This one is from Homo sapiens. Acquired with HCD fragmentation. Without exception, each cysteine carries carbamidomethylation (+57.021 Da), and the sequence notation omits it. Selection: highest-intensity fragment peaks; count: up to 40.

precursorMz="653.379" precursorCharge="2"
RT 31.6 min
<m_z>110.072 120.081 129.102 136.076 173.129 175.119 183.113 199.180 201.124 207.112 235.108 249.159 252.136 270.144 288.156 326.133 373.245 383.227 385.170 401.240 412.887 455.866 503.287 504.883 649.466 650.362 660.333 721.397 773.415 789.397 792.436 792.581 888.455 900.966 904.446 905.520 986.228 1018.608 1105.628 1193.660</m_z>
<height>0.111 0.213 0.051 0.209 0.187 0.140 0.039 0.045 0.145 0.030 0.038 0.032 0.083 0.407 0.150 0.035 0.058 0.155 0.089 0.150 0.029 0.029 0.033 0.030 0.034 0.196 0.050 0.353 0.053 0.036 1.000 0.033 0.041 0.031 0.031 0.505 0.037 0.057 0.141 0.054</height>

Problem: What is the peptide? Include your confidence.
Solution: LSSLIAAFQVTR
Certainty: 99%

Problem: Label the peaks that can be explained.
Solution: y7 (792.44), y8 (905.52), b3-18 (270.14), y6 (721.40), immonium F (120.08), y5 (650.36), a2 (173.13), b4-18 (383.23), b4 (401.24), b3 (288.16), b2 (201.12), y10 (1105.63), y1 (175.12), a4 (373.25), y9 (1018.61), b2-18 (183.11)

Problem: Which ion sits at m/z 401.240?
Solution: m/z 401.240 is assigned as b4, that is, the first 4 residues (LSSL), charge 1+.

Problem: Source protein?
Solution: Replication factor C subunit 5 (RFC5, P40937), residues 322 to 333.